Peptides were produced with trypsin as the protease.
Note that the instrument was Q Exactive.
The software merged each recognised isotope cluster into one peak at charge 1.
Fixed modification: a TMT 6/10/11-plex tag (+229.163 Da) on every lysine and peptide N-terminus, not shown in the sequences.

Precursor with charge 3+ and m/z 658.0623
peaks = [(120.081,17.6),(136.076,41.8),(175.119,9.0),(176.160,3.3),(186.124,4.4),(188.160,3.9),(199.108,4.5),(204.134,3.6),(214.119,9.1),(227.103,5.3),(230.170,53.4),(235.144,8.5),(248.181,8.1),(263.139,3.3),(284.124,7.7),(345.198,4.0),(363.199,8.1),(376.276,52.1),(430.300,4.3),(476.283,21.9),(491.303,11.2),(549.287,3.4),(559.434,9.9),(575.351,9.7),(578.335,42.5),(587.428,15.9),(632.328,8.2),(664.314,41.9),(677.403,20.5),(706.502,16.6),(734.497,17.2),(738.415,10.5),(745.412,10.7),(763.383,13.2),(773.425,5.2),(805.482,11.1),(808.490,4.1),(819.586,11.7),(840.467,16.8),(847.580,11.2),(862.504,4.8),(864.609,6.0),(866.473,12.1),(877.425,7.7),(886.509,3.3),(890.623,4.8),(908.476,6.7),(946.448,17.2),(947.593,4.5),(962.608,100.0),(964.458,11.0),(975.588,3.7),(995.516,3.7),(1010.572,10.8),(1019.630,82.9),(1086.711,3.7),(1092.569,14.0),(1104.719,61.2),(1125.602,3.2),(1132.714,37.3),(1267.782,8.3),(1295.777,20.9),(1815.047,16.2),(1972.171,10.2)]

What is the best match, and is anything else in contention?
KFLDGVYVSEK (strong)

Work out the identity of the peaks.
{"y1": 376.276, "y7": 1010.572, "y8": 1125.602, "b1": 587.428, "b2": 734.497, "b3": 847.580, "b4": 962.608, "b5": 1019.630, "a1": 559.434, "a2": 706.502, "a3": 819.586, "prec": 1972.171, "imm. F": 120.081, "imm. Y": 136.076, "whole tag": 230.170}

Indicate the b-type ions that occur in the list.
b1, b2, b3, b4 and b5.